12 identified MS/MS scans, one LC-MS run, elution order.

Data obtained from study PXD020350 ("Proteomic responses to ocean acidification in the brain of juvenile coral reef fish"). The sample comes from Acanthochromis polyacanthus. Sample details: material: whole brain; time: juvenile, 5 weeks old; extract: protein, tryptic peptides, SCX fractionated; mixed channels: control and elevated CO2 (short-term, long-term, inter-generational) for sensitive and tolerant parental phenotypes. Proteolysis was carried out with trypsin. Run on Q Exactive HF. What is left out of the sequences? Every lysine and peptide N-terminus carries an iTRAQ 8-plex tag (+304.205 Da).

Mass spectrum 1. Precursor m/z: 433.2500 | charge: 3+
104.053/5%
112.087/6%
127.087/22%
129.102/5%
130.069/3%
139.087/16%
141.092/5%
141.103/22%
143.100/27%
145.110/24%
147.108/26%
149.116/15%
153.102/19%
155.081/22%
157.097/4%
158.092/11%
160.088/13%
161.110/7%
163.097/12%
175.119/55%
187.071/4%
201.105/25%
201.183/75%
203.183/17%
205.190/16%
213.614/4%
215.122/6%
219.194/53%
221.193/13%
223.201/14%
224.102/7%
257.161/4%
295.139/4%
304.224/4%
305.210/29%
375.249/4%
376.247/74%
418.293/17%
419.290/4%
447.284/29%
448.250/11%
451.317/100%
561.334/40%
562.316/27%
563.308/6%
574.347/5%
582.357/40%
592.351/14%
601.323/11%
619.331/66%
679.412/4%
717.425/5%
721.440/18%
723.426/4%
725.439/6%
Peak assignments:
m/z 451.317: y1 +K
m/z 582.357: y2 +M
m/z 679.412: y3 +P
m/z 376.247: b1 +A
m/z 447.284: b2 +A
m/z 562.316: b3 +D
m/z 619.331: b4 +G
m/z 601.323: b4-H2O
m/z 419.290: a2
m/z 104.053: immonium M
m/z 305.210: intact tag
Potential peptides:
#1 AADGPMK, 99%
Modifications: only the fixed ones
Residues the ladder does not order: none

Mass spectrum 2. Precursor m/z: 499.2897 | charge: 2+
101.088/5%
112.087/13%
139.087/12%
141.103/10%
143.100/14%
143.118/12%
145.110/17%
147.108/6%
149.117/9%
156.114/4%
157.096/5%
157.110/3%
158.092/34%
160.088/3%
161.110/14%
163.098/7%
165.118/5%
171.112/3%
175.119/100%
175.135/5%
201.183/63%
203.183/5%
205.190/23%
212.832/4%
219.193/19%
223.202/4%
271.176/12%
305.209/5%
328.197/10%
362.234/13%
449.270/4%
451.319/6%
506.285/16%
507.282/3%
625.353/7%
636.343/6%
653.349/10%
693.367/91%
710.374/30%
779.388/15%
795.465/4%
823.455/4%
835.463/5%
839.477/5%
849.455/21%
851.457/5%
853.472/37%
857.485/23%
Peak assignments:
m/z 175.119: y1 +R
m/z 636.343: y6
m/z 362.234: b1 +G
m/z 449.270: b2 +S
m/z 506.285: b3 +G
m/z 653.349: b4 +F
m/z 710.374: b5 +G
m/z 823.455: b6 +I
m/z 158.092: y1-NH3
m/z 271.176: y2-NH3
m/z 328.197: y3-NH3
m/z 795.465: a6
m/z 112.087: immonium R-NH3
m/z 305.209: intact tag
Potential peptides:
#1 GSGFGIR, 99%
Modifications: only the fixed ones
Protein match: Serotransferrin (A0A3Q1FJK2)
Residues: 113-119
Residues the ladder does not order: none

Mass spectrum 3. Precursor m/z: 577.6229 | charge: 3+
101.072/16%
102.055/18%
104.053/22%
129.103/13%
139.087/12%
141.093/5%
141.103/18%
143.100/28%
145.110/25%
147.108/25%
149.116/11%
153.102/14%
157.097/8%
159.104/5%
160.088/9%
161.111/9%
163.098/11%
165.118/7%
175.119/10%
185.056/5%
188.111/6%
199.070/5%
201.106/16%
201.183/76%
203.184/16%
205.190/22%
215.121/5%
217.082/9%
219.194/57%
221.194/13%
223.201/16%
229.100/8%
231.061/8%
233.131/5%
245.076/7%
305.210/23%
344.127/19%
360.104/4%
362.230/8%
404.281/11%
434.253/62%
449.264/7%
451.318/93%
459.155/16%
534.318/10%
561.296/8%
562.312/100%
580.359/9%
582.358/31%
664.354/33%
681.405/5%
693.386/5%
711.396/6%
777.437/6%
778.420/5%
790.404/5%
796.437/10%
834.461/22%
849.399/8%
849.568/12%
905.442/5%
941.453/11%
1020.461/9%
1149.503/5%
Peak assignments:
m/z 451.318: y1 +K
m/z 582.358: y2 +M
m/z 711.396: y3 +E
m/z 941.453: y5 +DD
m/z 434.253: b1 +E
m/z 562.312: b2 +Q
m/z 790.404: b4 +PM
m/z 905.442: b5 +D
m/z 1020.461: b6 +D
m/z 1149.503: b7 +E
m/z 693.386: y3-H2O
m/z 534.318: a2
m/z 344.127: PMD internal
m/z 360.104: DDE internal
m/z 459.155: PMDD internal
m/z 101.072: immonium Q
m/z 102.055: immonium E
m/z 104.053: immonium M
m/z 305.210: intact tag
Potential peptides:
#1 EQPMDDEMK, 99%
Modifications: only the fixed ones
Residues the ladder does not order: P3-M4

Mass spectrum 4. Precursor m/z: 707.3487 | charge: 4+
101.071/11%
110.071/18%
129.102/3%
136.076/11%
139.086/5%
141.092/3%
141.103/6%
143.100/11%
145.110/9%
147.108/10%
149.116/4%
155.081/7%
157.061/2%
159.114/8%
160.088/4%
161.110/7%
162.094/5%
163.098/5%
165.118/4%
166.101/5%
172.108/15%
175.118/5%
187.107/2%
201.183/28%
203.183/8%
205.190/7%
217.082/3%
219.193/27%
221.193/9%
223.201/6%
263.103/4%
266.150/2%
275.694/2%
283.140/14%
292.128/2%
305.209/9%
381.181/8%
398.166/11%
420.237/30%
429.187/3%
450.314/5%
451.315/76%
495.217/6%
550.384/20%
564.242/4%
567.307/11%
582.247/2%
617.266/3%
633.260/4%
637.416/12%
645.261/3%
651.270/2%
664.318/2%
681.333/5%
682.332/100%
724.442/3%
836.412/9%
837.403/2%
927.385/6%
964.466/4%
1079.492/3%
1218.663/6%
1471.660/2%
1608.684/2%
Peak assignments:
m/z 451.315: y1 +K
m/z 550.384: y2 +V
m/z 275.694: y2++
m/z 637.416: y3 +S
m/z 724.442: y4 +S
m/z 1218.663: y9
m/z 664.318: y15+++
m/z 420.237: b1 +D
m/z 567.307: b2 +F
m/z 682.332: b3 +D
m/z 836.412: b5 +PG
m/z 964.466: b6 +Q
m/z 1079.492: b7 +D
m/z 1471.660: b10 +TYQ
m/z 155.081: PG internal
m/z 187.107: SV internal
m/z 217.082: DT internal
m/z 263.103: FD internal
m/z 266.150: PPA internal
m/z 283.140: PGQ internal
m/z 292.128: YQ internal
m/z 398.166: DPGQ internal
m/z 429.187: YQH internal
m/z 495.217: PPADN internal
m/z 582.247: PPADNS internal
m/z 101.071: immonium Q
m/z 110.071: immonium H
m/z 136.076: immonium Y
m/z 305.209: intact tag
Potential peptides:
#1 DFDPGQDTYQHPPADNSSVK, 99%
Modifications: only the fixed ones
Protein match: Aconitate hydratase, mitochondrial (A0A3Q1EXI7)
Residues: 536-555
Residues the ladder does not order: P4-G5, T8-Q10, P12-N16

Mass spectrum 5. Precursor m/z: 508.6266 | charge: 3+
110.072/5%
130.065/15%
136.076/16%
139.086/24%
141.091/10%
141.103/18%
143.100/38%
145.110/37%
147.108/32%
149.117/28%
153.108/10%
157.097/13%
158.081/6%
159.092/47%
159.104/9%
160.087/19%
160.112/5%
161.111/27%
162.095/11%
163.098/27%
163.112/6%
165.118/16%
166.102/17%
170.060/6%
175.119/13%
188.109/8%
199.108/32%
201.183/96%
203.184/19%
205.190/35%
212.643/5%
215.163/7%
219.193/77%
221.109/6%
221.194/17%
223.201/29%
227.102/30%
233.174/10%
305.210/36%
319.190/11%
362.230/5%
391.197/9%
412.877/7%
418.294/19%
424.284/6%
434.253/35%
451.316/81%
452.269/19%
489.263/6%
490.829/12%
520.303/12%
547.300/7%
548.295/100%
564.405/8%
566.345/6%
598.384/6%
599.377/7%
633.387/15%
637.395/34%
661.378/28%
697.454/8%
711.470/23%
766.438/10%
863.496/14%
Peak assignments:
m/z 451.316: y1 +K
m/z 637.395: y2 +W
m/z 766.438: y3 +E
m/z 863.496: y4 +P
m/z 434.253: b1 +E
m/z 548.295: b2 +N
m/z 661.378: b3 +I
m/z 520.303: a2
m/z 633.387: a3
m/z 159.092: immonium W
m/z 305.210: intact tag
Potential peptides:
#1 ENIPEWK, 99%
Modifications: only the fixed ones
Residues the ladder does not order: none

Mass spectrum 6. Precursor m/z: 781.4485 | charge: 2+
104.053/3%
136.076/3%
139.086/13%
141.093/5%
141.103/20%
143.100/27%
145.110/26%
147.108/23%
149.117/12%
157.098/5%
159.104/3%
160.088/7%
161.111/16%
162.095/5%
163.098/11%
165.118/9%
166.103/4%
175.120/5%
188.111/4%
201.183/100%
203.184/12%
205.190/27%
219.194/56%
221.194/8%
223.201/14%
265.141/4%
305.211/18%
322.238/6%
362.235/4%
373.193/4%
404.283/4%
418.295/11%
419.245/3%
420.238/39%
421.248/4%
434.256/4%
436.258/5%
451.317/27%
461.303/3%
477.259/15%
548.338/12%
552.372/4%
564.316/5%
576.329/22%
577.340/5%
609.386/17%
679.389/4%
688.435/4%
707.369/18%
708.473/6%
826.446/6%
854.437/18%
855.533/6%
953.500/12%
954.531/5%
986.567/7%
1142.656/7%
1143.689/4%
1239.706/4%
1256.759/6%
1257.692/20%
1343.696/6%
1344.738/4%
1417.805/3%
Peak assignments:
m/z 451.317: y1 +K
m/z 552.372: y2 +T
m/z 609.386: y3 +G
m/z 855.533: y5 +FV
m/z 986.567: y6 +M
m/z 1142.656: y8 +GV
m/z 420.238: b1 +D
m/z 477.259: b2 +G
m/z 576.329: b3 +V
m/z 707.369: b4 +M
m/z 854.437: b5 +F
m/z 953.500: b6 +V
m/z 548.338: a3
m/z 826.446: a5
m/z 104.053: immonium M
m/z 305.211: intact tag
Potential peptides:
#1 DGVMFVGTK, 99%
Modifications: only the fixed ones
Protein match: Synuclein alpha (A0A3Q1FHS4)
Residues: 35-43
Residues the ladder does not order: none

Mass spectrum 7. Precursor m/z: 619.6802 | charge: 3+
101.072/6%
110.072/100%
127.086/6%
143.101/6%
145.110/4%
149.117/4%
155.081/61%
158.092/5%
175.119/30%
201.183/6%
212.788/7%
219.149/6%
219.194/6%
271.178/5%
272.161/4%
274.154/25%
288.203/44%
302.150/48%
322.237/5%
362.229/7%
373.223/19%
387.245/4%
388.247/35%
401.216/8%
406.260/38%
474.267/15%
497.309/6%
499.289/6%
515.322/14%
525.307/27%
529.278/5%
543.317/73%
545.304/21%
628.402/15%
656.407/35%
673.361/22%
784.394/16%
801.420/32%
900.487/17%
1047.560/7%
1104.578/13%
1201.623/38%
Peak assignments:
m/z 175.119: y1 +R
m/z 288.203: y2 +L
m/z 474.267: y4 +GE
m/z 545.304: y5 +A
m/z 673.361: y6 +Q
m/z 801.420: y7 +Q
m/z 401.216: y7++
m/z 900.487: y8 +V
m/z 1047.560: y9 +F
m/z 1104.578: y10 +G
m/z 1201.623: y11 +P
m/z 406.260: b1 +T
m/z 543.317: b2 +H
m/z 272.161: b2++
m/z 656.407: b3 +L
m/z 158.092: y1-NH3
m/z 271.178: y2-NH3
m/z 784.394: y7-NH3
m/z 525.307: b2-H2O
m/z 515.322: a2
m/z 628.402: a3
m/z 127.086: PG-CO internal
m/z 155.081: PG internal
m/z 302.150: PGF internal
m/z 529.278: PGFVQ internal
m/z 101.072: immonium Q
m/z 110.072: immonium H
Potential peptides:
#1 THLPGFVQQAGELR, 99%
Modifications: only the fixed ones
Protein match: Peroxiredoxin-5 (A0A3Q1F747)
Residues: 78-91
Residues the ladder does not order: G11-E12

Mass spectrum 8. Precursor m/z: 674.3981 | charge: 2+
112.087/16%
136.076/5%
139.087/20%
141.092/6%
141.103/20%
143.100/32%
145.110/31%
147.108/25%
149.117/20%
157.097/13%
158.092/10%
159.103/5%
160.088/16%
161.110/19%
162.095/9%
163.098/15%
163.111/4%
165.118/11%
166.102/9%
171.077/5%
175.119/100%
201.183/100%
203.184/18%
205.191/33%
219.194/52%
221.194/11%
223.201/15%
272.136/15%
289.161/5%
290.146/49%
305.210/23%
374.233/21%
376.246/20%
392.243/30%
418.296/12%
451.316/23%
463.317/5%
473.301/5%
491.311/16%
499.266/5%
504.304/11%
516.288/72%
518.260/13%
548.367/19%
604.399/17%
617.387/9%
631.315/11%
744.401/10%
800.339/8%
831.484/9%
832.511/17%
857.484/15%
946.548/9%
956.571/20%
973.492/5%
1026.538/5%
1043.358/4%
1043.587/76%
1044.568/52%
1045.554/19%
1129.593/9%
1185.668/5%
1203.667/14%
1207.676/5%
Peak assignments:
m/z 175.119: y1 +R
m/z 289.161: y2 +N
m/z 516.288: y4 +NI
m/z 631.315: y5 +D
m/z 744.401: y6 +I
m/z 857.484: y7 +L
m/z 956.571: y8 +V
m/z 392.243: b1 +S
m/z 491.311: b2 +V
m/z 604.399: b3 +L
m/z 832.511: b5 +ID
m/z 946.548: b6 +N
m/z 158.092: y1-NH3
m/z 272.136: y2-NH3
m/z 499.266: y4-NH3
m/z 473.301: b2-H2O
m/z 463.317: a2
m/z 112.087: immonium R-NH3
m/z 305.210: intact tag
Potential peptides:
#1 SVLIDNINR, 99%
Modifications: only the fixed ones
Residues the ladder does not order: none

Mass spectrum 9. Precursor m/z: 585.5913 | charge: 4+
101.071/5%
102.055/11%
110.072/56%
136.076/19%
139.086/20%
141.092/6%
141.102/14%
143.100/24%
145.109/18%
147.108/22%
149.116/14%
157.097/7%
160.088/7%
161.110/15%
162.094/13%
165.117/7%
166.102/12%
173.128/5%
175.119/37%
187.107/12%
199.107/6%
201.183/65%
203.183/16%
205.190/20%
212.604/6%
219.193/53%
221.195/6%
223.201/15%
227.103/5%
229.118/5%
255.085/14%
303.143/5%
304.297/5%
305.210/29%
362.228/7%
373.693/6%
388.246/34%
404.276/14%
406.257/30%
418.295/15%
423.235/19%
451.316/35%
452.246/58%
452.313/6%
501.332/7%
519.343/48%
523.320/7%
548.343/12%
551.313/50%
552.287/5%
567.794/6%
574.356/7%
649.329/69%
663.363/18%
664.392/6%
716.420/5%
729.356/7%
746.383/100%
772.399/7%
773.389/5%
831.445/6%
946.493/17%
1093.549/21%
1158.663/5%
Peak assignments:
m/z 175.119: y1 +R
m/z 423.235: y3 +TF
m/z 649.329: y5 +PE
m/z 746.383: y6 +P
m/z 373.693: y6++
m/z 946.493: y8 +SI
m/z 406.257: b1 +T
m/z 519.343: b2 +L
m/z 729.356: y6-NH3
m/z 501.332: b2-H2O
m/z 663.363: DKD internal
m/z 102.055: immonium E
m/z 305.210: intact tag
Potential peptides:
#1 TLIDKDVSIPPETFR, 99%
Modifications: only the fixed ones
Residues the ladder does not order: I3-V7, S8-I9, P11-E12, T13-F14

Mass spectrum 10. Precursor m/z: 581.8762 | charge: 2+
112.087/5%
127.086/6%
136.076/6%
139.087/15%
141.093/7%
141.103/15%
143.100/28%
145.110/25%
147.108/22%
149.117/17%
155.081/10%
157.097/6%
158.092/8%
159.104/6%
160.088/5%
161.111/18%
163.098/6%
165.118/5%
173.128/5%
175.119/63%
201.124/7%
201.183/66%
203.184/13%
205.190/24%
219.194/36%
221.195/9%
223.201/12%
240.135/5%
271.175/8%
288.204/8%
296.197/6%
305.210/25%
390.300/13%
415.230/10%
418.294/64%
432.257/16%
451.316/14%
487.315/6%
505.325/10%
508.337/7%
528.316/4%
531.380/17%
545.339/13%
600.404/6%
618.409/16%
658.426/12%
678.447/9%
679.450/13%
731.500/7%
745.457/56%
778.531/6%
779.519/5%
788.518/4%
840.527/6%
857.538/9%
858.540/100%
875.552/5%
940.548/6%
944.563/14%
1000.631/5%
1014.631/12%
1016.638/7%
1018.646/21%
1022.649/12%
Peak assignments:
m/z 175.119: y1 +R
m/z 288.204: y2 +I
m/z 432.257: y4 +GS
m/z 545.339: y5 +I
m/z 658.426: y6 +L
m/z 745.457: y7 +S
m/z 418.294: b1 +L
m/z 505.325: b2 +S
m/z 618.409: b3 +L
m/z 731.500: b4 +I
m/z 788.518: b5 +G
m/z 875.552: b6 +S
m/z 158.092: y1-NH3
m/z 271.175: y2-NH3
m/z 415.230: y4-NH3
m/z 528.316: y5-NH3
m/z 487.315: b2-H2O
m/z 600.404: b3-H2O
m/z 857.538: b6-H2O
m/z 390.300: a1
m/z 112.087: immonium R-NH3
m/z 305.210: intact tag
Potential peptides:
#1 LSLIGSIR, 99%
Modifications: only the fixed ones
Residues the ladder does not order: none

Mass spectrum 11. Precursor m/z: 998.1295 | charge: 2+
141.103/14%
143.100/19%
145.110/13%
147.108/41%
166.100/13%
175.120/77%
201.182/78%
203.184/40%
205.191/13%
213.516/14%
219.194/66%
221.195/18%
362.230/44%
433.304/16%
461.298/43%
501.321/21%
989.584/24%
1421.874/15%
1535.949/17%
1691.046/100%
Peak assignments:
m/z 175.120: y1 +R
m/z 501.321: y4 +NVI
m/z 989.584: y8
m/z 1421.874: y9 +K
m/z 362.230: b1 +G
m/z 461.298: b2 +V
m/z 1691.046: b10-NH3
m/z 433.304: a2
Potential peptides:
#1 GVLKVFLENVIR, 99%
Modifications: only the fixed ones
Residues the ladder does not order: V5-E8, N9-I11

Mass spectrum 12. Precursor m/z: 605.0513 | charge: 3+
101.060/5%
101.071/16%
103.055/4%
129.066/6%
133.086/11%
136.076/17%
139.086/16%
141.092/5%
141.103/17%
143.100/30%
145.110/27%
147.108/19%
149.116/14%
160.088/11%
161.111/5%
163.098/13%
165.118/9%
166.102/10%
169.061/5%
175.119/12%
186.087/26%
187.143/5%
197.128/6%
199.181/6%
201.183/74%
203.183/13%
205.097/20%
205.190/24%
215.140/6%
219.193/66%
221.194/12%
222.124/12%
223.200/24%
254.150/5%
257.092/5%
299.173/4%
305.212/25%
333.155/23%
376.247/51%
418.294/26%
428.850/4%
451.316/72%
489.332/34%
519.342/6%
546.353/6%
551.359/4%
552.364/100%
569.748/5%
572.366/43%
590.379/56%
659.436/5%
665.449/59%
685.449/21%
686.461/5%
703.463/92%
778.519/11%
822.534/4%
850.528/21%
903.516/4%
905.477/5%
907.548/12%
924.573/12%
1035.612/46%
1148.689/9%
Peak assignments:
m/z 451.316: y1 +K
m/z 552.364: y2 +T
m/z 665.449: y3 +L
m/z 376.247: b1 +A
m/z 489.332: b2 +L
m/z 590.379: b3 +T
m/z 703.463: b4 +L
m/z 850.528: b5 +F
m/z 907.548: b6 +G
m/z 1035.612: b7 +Q
m/z 1148.689: b8 +L
m/z 572.366: b3-H2O
m/z 685.449: b4-H2O
m/z 822.534: a5
m/z 186.087: GQ internal
m/z 205.097: FG internal
m/z 299.173: GQL internal
m/z 333.155: FGQ internal
m/z 101.071: immonium Q
m/z 305.212: intact tag
Potential peptides:
#1 ALTLFGQLLTK, 99%
Modifications: only the fixed ones
Residues the ladder does not order: none